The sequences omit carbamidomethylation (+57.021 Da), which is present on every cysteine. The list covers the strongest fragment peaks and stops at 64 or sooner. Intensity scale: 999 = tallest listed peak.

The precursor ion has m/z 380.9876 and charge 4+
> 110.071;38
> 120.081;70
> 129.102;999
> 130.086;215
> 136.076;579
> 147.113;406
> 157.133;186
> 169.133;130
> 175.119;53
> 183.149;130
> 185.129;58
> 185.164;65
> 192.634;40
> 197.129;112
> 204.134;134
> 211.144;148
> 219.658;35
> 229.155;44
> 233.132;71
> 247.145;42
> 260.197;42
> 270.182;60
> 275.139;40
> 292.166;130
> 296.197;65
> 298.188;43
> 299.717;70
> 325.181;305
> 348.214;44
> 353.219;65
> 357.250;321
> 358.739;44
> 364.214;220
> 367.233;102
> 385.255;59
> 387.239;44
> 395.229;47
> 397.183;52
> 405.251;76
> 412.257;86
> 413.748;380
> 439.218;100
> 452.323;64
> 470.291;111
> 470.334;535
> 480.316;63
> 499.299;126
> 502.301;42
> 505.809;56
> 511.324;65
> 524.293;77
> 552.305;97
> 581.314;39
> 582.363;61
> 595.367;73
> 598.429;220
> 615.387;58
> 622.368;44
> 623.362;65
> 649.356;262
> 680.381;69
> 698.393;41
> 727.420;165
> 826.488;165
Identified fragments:
| m/z | ion |
|---|---|
| 147.11 | y1 |
| 204.13 | y2 |
| 727.42 | y7 |
| 364.21 | y7^2 |
| 826.49 | y8 |
| 413.75 | y8^2 |
| 470.29 | y9^2 |
| 505.81 | y10^2 |
| 412.26 | b4 |
| 511.32 | b5 |
| 582.36 | b6 |
| 129.10 | y1-H2O |
| 130.09 | y1-NH3 |
| 395.23 | b4-NH3 |
| 270.18 | int. VVA |
| 296.20 | int. PVV |
| 367.23 | int. PVVA |
| 480.32 | int. PVVAI |
Matches: {"SKPVVAIVGRPNVGK": "almost certain, 99%"}
Mods: none | Chemical formula: C68H121N21O18 | Precursor error: +1.0 ppm | Explained intensity: 40% | Bonds covered: 7 of 14 | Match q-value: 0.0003 | Protein: GTPase Der (der, A0A857DK78) | Location: 2-16 | Measured neutral mass: 1519.921 Da

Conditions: Protein digestion was performed with trypsin. Tandem mass spectra were obtained on Orbitrap Exploris 480 by means of HCD fragmentation.